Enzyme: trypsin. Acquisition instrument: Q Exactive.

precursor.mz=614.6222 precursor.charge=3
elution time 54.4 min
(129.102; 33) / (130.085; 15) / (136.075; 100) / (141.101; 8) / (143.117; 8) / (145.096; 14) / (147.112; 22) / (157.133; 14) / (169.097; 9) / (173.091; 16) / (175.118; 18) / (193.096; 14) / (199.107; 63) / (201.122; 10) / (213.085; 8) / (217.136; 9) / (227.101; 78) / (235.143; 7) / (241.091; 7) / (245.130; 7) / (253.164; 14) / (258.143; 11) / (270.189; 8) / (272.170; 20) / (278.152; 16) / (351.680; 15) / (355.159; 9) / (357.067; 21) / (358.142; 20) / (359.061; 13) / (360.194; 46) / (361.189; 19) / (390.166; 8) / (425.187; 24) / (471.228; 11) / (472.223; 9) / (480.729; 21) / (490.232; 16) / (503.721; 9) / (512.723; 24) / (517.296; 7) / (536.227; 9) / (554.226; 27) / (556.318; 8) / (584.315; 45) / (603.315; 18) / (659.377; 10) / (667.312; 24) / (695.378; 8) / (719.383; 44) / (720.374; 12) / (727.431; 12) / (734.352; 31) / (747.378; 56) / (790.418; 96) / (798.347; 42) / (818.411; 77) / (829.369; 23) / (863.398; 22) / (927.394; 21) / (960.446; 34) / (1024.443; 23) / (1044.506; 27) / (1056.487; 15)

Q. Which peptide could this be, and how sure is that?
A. LREQGYAPEMIEM(ox)MK
Confidence: strong
Could also be: LREQGYAPEMIEMM(ox)K (very weak)

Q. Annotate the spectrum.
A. immonium Y 136.075, a7 790.418, b7 818.411, b6 747.378, b5 584.315, a6 719.383, y6 798.347, y8-CH4SO 960.446, y1-H2O 129.102, y6-CH4SO 734.352, y4 554.226, b9 1044.506, y8 2+ 512.723, y3 425.187, y5 667.312, y8 1024.443, y1 147.112, y7-CH4SO 863.398, y8-CH4SO 2+ 480.729, y7 927.394, int(PEM) 358.142, y3-CH4SO 361.189, y5-CH4SO 603.315, y4-CH4SO 490.232, y2 278.152, y1-NH3 130.085, b2-NH3 253.164, int(REQG) 471.228, y4-H2O 536.227, y8-H2O 2+ 503.721, int(IEM(ox)) 390.166, a5 556.318, b2 270.189

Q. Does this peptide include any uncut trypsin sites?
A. 1, located after R2.

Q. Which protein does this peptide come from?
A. Putative Nitrite oxidoreductase, alpha subunit (NITMOv2_4033, A0A0K2GIJ5), residues 201 to 215; it is shared, with other genes numbering 4.